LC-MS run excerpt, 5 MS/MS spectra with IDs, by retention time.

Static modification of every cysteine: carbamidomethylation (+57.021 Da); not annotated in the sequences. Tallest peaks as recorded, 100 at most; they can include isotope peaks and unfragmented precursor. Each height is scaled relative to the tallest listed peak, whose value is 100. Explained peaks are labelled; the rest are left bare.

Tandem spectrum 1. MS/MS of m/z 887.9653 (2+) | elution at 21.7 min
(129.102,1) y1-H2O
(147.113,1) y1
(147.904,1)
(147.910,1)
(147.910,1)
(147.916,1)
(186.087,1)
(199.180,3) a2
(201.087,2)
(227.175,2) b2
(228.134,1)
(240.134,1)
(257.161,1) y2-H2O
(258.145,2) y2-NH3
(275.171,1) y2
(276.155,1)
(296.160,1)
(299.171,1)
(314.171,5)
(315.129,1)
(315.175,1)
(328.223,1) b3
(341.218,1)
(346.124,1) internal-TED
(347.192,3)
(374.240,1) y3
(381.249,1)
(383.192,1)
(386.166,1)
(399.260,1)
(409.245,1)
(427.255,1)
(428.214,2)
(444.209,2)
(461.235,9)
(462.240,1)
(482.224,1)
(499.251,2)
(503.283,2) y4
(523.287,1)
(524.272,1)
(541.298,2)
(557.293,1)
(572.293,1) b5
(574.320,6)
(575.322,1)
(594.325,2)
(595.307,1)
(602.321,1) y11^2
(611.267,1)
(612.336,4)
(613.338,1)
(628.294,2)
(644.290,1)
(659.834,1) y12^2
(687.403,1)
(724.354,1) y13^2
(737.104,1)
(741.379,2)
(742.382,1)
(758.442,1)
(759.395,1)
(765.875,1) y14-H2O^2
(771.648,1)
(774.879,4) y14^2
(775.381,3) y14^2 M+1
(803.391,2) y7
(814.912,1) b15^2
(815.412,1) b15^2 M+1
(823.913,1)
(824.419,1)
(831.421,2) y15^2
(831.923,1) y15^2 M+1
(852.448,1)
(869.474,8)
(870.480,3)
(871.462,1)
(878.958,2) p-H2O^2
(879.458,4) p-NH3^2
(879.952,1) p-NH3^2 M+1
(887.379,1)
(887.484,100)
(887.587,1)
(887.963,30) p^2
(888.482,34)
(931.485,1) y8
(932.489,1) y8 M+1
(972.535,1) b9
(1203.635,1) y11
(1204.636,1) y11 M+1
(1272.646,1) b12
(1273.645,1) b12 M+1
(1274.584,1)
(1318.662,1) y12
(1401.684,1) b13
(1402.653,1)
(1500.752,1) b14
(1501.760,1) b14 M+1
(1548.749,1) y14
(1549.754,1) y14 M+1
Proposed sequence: IITEDGSKKGQDEVQK, 99%
Modifications: none
Elemental formula: C74H127N21O29
Precursor error: +2.9 ppm
Explained intensity: 27%
Bond coverage: 11 of 15
Neutral mass: 1773.916 Da

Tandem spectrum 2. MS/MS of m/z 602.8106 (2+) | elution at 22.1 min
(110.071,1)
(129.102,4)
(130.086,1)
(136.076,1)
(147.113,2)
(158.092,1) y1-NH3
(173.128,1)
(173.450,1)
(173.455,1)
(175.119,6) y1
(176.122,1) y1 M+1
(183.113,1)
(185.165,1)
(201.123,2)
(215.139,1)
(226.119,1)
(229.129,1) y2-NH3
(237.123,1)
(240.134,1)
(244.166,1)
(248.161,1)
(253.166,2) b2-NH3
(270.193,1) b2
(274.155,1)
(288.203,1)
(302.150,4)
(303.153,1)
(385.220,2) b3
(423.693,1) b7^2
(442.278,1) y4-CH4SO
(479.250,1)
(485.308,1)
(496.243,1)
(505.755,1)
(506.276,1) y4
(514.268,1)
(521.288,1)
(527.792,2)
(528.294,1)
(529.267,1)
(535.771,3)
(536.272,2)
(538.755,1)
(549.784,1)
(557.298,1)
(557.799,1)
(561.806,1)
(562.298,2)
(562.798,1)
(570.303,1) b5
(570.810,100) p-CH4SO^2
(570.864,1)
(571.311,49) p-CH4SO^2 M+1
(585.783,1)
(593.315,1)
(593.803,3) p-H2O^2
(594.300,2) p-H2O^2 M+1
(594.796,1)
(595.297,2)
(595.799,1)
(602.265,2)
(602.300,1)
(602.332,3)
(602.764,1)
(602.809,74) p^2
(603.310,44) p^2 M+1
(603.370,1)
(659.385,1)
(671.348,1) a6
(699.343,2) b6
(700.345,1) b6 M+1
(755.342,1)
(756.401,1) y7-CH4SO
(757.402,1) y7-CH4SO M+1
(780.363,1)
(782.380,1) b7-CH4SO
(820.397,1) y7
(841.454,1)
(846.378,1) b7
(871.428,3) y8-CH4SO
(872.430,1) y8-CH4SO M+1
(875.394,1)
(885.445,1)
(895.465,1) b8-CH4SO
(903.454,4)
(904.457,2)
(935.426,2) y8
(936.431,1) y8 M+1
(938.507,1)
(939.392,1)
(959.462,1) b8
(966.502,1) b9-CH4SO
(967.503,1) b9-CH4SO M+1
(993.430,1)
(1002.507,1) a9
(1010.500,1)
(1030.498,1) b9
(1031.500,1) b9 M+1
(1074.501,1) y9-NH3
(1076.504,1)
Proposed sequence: IRDNAEM[Oxidation]LAR, 90%
Modifications: oxidation on M7
Elemental formula: C48H85N17O17S
Precursor error: +3.0 ppm
Explained intensity: 82%
Bond coverage: 7 of 9
Neutral mass: 1203.607 Da

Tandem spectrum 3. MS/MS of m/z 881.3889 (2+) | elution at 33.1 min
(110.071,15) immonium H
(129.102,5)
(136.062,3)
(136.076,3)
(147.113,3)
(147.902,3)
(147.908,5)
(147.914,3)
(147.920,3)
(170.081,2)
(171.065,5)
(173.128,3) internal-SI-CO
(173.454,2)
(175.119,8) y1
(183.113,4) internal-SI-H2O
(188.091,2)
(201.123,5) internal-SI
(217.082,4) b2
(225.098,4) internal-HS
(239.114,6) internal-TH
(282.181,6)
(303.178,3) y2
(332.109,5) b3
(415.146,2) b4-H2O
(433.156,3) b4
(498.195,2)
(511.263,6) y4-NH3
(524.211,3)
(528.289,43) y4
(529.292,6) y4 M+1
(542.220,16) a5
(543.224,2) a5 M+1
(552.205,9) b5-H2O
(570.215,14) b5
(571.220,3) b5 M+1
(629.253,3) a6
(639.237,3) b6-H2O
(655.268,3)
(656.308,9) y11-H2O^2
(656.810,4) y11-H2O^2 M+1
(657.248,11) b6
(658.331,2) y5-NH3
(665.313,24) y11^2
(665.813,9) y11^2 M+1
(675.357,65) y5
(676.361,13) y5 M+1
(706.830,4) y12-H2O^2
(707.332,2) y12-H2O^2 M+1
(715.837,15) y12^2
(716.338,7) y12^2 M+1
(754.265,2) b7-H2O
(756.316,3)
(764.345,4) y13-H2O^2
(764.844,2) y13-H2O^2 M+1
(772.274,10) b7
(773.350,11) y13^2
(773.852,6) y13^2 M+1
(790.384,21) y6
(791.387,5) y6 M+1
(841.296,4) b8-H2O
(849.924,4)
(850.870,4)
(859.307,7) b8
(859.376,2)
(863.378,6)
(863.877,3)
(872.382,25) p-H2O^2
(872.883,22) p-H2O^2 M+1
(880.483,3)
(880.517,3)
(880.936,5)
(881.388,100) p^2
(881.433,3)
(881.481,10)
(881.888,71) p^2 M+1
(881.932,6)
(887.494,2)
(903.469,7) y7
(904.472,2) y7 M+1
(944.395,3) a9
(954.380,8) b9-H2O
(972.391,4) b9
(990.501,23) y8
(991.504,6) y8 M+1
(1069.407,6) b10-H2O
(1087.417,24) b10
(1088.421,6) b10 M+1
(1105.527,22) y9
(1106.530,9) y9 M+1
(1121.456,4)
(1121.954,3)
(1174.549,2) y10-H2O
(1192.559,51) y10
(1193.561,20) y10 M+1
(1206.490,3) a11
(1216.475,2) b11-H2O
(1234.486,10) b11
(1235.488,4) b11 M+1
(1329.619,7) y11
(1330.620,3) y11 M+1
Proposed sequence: TDDTHSDSIDFPQQR, 99%
Modifications: none
Elemental formula: C72H108N22O30
Precursor error: +1.7 ppm
Explained intensity: 88%
Bond coverage: 12 of 14
Neutral mass: 1760.763 Da

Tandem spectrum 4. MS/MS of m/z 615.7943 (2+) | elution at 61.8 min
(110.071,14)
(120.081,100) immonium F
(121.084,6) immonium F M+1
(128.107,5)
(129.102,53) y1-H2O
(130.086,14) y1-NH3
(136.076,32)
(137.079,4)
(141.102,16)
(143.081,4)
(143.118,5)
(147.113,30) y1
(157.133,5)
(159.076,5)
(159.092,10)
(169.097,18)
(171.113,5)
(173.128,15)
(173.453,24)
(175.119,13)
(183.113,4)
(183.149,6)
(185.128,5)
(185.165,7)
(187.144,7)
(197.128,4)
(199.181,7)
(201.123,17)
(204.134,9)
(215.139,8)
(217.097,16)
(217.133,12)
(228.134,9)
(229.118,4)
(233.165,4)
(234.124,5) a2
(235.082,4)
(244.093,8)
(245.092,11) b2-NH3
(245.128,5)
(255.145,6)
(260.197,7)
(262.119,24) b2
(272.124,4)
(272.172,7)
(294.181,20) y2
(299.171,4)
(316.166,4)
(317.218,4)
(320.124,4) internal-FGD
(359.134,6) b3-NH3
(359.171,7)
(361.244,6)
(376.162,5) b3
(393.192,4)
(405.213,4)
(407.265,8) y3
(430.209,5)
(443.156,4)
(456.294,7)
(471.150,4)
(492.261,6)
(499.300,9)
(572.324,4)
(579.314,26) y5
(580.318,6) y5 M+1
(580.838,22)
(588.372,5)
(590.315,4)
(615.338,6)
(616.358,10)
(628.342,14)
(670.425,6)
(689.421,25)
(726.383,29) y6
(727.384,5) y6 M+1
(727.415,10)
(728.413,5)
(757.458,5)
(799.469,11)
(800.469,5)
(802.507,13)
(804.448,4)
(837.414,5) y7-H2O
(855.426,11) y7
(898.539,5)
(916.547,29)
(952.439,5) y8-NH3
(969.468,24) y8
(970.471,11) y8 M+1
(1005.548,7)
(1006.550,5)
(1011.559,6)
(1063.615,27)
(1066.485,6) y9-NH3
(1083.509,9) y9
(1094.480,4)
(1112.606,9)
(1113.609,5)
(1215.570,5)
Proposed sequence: FNNEFGDIFK, 99%
Modifications: none
Elemental formula: C58H79N13O17
Precursor error: +1.9 ppm
Explained intensity: 39%
Bond coverage: 8 of 9
Neutral mass: 1229.574 Da
Likely interfering peptide: APFNITNLTLK (2+), giving 169.10 b2, 260.20 y2, 316.17 b3, 361.24 y3, 430.21 b4, 588.37 y5, 689.42 y6, 802.51 y7, 916.55 y8, 1063.62 y9

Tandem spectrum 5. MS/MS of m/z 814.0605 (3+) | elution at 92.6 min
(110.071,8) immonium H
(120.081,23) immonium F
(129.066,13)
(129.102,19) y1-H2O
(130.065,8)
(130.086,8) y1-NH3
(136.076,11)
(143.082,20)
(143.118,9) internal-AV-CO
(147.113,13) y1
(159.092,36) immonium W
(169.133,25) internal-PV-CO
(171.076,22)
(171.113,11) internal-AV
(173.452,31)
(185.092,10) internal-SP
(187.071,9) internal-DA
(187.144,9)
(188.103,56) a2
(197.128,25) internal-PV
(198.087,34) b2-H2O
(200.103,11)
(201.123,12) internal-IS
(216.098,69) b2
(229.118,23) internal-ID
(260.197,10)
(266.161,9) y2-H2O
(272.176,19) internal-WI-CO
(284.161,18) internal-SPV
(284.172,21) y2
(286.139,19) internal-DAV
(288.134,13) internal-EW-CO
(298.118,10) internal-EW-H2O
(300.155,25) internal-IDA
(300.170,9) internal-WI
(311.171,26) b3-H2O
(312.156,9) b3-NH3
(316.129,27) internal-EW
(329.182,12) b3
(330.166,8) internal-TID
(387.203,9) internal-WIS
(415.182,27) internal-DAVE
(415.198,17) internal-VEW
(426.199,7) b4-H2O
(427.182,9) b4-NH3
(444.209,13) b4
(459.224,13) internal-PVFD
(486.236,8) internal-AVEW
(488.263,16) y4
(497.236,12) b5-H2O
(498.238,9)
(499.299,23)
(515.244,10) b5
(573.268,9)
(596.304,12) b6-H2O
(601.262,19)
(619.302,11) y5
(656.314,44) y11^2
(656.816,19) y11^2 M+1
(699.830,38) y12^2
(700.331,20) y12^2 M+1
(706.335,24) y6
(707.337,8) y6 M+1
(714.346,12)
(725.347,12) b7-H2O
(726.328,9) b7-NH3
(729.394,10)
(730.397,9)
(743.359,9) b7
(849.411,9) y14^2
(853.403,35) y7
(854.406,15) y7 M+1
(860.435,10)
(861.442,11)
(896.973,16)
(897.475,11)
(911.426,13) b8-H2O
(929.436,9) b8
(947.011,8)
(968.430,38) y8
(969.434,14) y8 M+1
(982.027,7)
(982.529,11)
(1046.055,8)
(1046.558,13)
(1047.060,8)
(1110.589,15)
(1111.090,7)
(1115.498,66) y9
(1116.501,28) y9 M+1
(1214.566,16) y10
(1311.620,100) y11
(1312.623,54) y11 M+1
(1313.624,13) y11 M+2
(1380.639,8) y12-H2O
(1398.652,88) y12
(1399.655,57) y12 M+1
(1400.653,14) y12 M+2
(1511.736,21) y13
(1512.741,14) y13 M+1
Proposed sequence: NTIDAVEWISPVFDFSMGFHK, 98%
Modifications: none
Elemental formula: C114H162N26O32S
Precursor error: +1.1 ppm
Explained intensity: 82%
Bond coverage: 17 of 20
Neutral mass: 2439.160 Da

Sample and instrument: Species in the dataset: Sulfurospirillum multivorans and Sulfurospirillum cavolei NBRC 109482. Experimental condition: material: cells; extract: crude extract, short SDS gel cleanup. Peptides were produced with trypsin as the protease. Instrument: Orbitrap Fusion (fragmentation by HCD).